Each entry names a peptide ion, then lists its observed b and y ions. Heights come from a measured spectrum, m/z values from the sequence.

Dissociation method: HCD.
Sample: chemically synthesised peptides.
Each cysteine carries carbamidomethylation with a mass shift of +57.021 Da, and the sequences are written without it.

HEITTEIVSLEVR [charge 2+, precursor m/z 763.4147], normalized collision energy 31
(175.119,13%) y1
(267.109,93%) b2
(274.187,19%) y2
(380.193,23%) b3
(403.230,3%) y3
(481.241,7%) b4
(516.314,2%) y4
(582.288,4%) b5
(603.346,12%) y5
(702.414,15%) y6
(711.331,8%) b6
(815.499,16%) y7
(824.415,6%) b7
(923.483,2%) b8
(944.541,21%) y8
(1010.515,3%) b9
(1045.589,29%) y9
(1146.636,73%) y10
(1252.642,3%) b11
(1259.721,100%) y11
(1388.763,43%) y12

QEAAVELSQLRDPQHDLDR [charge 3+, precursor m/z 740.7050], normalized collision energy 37
(175.119,69%) y1
(258.108,17%) b2
(290.146,5%) y2
(328.162,4%) y5^2+
(329.146,10%) b3
(400.183,3%) b4
(403.230,50%) y3
(440.717,5%) y7^2+
(518.257,10%) y4
(576.281,4%) y9^2+
(632.823,5%) y10^2+
(655.316,9%) y5
(696.853,6%) y11^2+
(719.370,2%) b13^2+
(740.369,32%) y12^2+
(783.400,2%) b14^2+
(796.911,26%) y13^2+
(861.432,42%) y14^2+
(880.427,100%) y7
(910.966,26%) y15^2+
(946.485,15%) y16^2+
(982.003,28%) y17^2+
(995.454,6%) y8
(1046.525,5%) y18^2+

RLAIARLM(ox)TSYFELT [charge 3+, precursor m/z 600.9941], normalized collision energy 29
(120.066,12%) y1
(233.150,7%) y2
(341.230,1%) b3
(471.289,1%) b8^2+
(521.813,1%) b9^2+
(565.329,3%) b10^2+
(646.861,21%) b11^2+
(720.395,23%) b12^2+
(784.916,100%) b13^2+
(841.458,13%) b14^2+